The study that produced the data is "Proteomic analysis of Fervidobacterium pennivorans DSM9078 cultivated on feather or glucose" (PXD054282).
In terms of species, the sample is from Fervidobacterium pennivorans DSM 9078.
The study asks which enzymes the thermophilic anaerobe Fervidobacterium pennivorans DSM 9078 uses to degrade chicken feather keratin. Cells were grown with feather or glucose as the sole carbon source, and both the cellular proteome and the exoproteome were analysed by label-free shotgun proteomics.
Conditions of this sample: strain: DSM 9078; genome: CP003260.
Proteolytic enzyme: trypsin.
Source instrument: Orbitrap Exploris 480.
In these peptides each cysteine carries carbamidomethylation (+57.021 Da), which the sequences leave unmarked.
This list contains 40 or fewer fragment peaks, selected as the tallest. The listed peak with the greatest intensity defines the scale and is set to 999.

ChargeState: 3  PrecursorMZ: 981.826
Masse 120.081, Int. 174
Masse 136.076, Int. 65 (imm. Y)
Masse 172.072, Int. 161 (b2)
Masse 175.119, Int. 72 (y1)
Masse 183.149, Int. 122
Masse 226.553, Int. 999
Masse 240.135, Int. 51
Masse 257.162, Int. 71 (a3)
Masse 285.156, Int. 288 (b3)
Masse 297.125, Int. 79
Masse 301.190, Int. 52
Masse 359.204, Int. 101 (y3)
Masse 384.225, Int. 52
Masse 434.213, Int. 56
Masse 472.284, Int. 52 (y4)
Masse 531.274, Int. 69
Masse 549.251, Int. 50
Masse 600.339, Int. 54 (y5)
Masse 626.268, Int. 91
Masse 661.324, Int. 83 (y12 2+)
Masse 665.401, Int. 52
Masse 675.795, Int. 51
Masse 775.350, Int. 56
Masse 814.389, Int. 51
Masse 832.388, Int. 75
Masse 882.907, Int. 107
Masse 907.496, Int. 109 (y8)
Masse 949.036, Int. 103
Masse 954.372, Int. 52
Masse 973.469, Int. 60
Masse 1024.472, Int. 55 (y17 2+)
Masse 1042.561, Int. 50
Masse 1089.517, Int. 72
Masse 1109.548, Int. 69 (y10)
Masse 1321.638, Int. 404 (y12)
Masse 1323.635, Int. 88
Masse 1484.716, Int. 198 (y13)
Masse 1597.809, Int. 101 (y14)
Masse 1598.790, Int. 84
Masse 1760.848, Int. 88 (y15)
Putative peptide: NGILAGAAIDTWYLYPDSDHAVQLPSR
Match probability: 90%
Modified residues: none; Chemical formula: C133H199N35O41; Calculated monoisotopic mass: 2942.4563 Da; Share of listed intensity explained: 42%; Cleavages seen: 13 of 26; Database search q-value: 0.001; Protein: Phosphoglycerate dehydrogenase-like oxidoreductase (Ferpe_0822, H9UBP5); Protein positions: 247-273; Neutral mass: 2942.456 Da; Order not shown by the fragments: N1-G2, L4-D10, T11-W12, P16-D17, S18-D19, H20-V22, P25-S26